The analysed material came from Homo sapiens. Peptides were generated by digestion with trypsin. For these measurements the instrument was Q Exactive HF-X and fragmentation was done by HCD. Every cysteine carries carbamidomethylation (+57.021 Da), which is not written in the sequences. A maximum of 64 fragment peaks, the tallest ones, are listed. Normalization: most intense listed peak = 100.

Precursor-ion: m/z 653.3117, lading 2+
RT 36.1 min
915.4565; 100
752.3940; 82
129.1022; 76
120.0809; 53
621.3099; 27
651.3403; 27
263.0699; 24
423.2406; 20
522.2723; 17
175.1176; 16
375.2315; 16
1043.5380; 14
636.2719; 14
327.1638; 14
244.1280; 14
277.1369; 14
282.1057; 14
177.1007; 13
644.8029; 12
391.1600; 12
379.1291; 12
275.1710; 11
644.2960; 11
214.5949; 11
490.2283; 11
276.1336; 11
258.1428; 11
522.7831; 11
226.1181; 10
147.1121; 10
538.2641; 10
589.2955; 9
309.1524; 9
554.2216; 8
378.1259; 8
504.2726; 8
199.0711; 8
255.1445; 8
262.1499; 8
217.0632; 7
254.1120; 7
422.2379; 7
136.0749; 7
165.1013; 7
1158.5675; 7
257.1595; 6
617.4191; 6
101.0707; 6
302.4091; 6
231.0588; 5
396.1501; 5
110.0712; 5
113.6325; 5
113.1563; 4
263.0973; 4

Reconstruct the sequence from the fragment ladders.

The precursor m/z of 653.3117 at charge 2+ translates to a neutral mass of 1304.609 Da.

y fragments, read from the C-terminus, starting with one water and one proton (19.018):
y1 175.1176: +156.0998 = R
y2 262.1499: +87.0323 = S
y3 375.2315: +113.0816 = L/I
y4 504.2726: +129.0411 = E
y5 651.3403: +147.0677 = F
y6 752.3940: +101.0537 = T
y7 915.4565: +163.0625 = Y
y8 1043.5380: +128.0815 = K
y9 1158.5675: +115.0295 = D
Intact peptide (MH+) less the final y ion: 147.05 = M(+15.99)

b ladder, read from the N-terminal end, beginning with a proton (1.007):
b2 263.0699: +262.0626 = a gap consistent with D + M(+15.99), or M + M
b3 391.1600: +128.0901 = K
b4 554.2216: +163.0616 = Y

Record: peptide M[+15.9949]DKYTFELSR, matched; mass 1304.607 Da, calculated. Caveat: nothing in these steps tells L from I.

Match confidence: 99%
Marked peaks:
* 120.0809 = imm. F
* 136.0749 = imm. Y
* 175.1176 = y1
* 199.0711 = b2-CH4SO
* 244.1280 = int DK
* 262.1499 = y2
* 263.0699 = b2
* 327.1638 = b3-CH4SO
* 375.2315 = y3
* 391.1600 = b3
* 490.2283 = b4-CH4SO
* 504.2726 = y4
* 522.2723 = y8 2+
* 554.2216 = b4
* 621.3099 = precursor-CH4SO 2+
* 644.2960 = precursor-H2O 2+
* 644.8029 = precursor-H2O 2+ 13C
* 651.3403 = y5
* 752.3940 = y6
* 915.4565 = y7
* 1043.5380 = y8
* 1158.5675 = y9